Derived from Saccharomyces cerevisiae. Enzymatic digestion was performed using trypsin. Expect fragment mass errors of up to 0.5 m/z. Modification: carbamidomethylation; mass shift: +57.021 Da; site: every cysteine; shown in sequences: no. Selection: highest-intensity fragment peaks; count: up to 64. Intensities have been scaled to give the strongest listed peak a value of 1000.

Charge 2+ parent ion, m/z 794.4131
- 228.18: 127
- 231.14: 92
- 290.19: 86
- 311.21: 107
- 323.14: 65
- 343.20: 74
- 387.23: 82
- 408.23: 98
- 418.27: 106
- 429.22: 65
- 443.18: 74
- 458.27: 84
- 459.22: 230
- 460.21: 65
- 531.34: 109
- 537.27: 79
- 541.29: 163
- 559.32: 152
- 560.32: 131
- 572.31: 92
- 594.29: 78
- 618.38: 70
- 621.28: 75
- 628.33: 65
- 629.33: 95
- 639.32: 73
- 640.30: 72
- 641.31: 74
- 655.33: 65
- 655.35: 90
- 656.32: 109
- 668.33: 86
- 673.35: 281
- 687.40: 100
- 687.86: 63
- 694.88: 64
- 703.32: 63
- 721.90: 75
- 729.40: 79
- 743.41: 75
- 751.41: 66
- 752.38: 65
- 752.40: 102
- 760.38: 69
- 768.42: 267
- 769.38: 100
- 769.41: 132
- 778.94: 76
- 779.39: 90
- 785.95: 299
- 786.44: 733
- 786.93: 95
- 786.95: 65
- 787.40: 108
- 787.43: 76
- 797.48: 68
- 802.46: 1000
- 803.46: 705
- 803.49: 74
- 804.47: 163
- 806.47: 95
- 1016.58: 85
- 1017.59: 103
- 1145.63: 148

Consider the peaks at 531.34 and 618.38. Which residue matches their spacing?
A residue mass of 87.03, that of serine (S), matches the observed gap of 87.04.

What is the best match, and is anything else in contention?
INTNETLPSSLSSPK (confidence 99%)

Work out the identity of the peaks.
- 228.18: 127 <b2>
- 231.14: 92 <n/a>
- 290.19: 86 <n/a>
- 311.21: 107 <b3-H2O>
- 323.14: 65 <n/a>
- 343.20: 74 <n/a>
- 387.23: 82 <n/a>
- 408.23: 98 <n/a>
- 418.27: 106 <y4>
- 429.22: 65 <n/a>
- 443.18: 74 <b4>
- 458.27: 84 <y9++>
- 459.22: 230 <n/a>
- 460.21: 65 <n/a>
- 531.34: 109 <y5>
- 537.27: 79 <n/a>
- 541.29: 163 <n/a>
- 559.32: 152 <n/a>
- 560.32: 131 <n/a>
- 572.31: 92 <b5>
- 594.29: 78 <n/a>
- 618.38: 70 <y6>
- 621.28: 75 <n/a>
- 628.33: 65 <n/a>
- 629.33: 95 <n/a>
- 639.32: 73 <n/a>
- 640.30: 72 <n/a>
- 641.31: 74 <n/a>
- 655.33: 65 <n/a>
- 655.35: 90 <b6-H2O>
- 656.32: 109 <b6-NH3>
- 668.33: 86 <n/a>
- 673.35: 281 <b6>
- 687.40: 100 <y7-H2O>
- 687.86: 63 <n/a>
- 694.88: 64 <n/a>
- 703.32: 63 <n/a>
- 721.90: 75 <n/a>
- 729.40: 79 <n/a>
- 743.41: 75 <n/a>
- 751.41: 66 <n/a>
- 752.38: 65 <n/a>
- 752.40: 102 <n/a>
- 760.38: 69 <n/a>
- 768.42: 267 <b7-H2O>
- 769.38: 100 <n/a>
- 769.41: 132 <n/a>
- 778.94: 76 <n/a>
- 779.39: 90 <n/a>
- 785.95: 299 <n/a>
- 786.44: 733 <b7>
- 786.93: 95 <n/a>
- 786.95: 65 <n/a>
- 787.40: 108 <n/a>
- 787.43: 76 <n/a>
- 797.48: 68 <n/a>
- 802.46: 1000 <y8>
- 803.46: 705 <n/a>
- 803.49: 74 <n/a>
- 804.47: 163 <n/a>
- 806.47: 95 <n/a>
- 1016.58: 85 <y10>
- 1017.59: 103 <n/a>
- 1145.63: 148 <y11>

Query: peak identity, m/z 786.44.
Assignment for m/z 786.44: b7, i.e. the first 7 residues (INTNETL), charge 1+.